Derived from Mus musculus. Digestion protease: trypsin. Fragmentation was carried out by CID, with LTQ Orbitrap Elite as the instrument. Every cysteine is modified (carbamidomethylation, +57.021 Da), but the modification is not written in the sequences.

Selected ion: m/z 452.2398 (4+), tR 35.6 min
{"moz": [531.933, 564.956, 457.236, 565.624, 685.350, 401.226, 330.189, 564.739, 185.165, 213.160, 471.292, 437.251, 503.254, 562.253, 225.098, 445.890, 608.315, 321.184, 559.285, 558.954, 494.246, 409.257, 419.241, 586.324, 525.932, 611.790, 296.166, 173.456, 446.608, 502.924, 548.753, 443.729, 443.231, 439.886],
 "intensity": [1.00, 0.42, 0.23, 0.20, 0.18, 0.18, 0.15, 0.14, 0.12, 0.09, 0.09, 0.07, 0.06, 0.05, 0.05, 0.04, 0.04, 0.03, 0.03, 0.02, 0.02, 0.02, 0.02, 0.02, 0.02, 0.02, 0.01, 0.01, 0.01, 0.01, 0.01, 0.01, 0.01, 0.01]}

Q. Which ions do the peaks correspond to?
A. 471.292 is y4, 586.324 is y5, 401.226 is y7(2+), 608.315 is y11(2+), 685.350 is y13(2+), 457.236 is y13(3+), 502.924 is y14(3+), 531.933 is y15(3+), 564.956 is y16(3+), 213.160 is b2, 437.251 is b4, 296.166 is b6(2+), 503.254 is b10(2+), 445.890 is b13(3+), 419.241 is b4-H2O, 494.246 is b10-H2O(2+), 185.165 is a2, 409.257 is a4, 225.098 is SH internal

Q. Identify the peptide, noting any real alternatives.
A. IVSHPGPTSESKDPVQK
Match probability: 99%

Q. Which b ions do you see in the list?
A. b2, b4, b6, b10 and b13.